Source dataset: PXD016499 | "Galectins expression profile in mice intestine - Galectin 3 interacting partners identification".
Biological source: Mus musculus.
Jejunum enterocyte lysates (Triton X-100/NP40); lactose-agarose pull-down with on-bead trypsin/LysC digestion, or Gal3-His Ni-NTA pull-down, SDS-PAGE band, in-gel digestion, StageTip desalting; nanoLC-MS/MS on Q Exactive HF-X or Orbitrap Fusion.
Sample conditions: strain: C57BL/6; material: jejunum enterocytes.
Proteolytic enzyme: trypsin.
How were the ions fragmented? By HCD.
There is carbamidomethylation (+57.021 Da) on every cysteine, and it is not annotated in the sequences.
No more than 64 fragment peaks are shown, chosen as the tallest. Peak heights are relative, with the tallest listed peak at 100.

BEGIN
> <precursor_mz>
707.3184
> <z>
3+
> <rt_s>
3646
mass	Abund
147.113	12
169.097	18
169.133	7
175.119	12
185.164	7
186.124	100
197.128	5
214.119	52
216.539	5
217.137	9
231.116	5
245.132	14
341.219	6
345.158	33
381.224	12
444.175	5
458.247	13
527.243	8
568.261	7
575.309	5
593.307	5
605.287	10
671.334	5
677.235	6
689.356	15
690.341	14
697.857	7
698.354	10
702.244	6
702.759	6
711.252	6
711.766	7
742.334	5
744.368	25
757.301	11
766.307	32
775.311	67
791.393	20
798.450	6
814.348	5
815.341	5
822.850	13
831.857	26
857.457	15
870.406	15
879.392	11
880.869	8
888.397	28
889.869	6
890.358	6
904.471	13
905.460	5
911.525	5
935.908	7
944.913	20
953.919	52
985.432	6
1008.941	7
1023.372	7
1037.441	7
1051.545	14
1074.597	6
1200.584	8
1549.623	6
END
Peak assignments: 147.113 y1, 169.133 internal PV-CO, 186.124 a2, 197.128 internal PV, 214.119 b2, 217.137 internal ML-CO, 231.116 internal VM, 245.132 internal ML, 345.158 b3, 458.247 b4, 605.287 y5, 766.307 y15-H2O++, 775.311 y15++, 822.850 y16-H2O++, 831.857 y16++, 870.406 y8, 879.392 y17-H2O++, 888.397 y17++, 944.913 y18-H2O++, 953.919 y18++, 985.432 y9, 1549.623 y15
Proposed peptides: {"NVMLLPVGSADDGAHSQNEK plus a calcium ion in place of two protons (+37.947 Da), site not determined": "about even, 40%"}
Precursor neutral mass: 2118.933 Da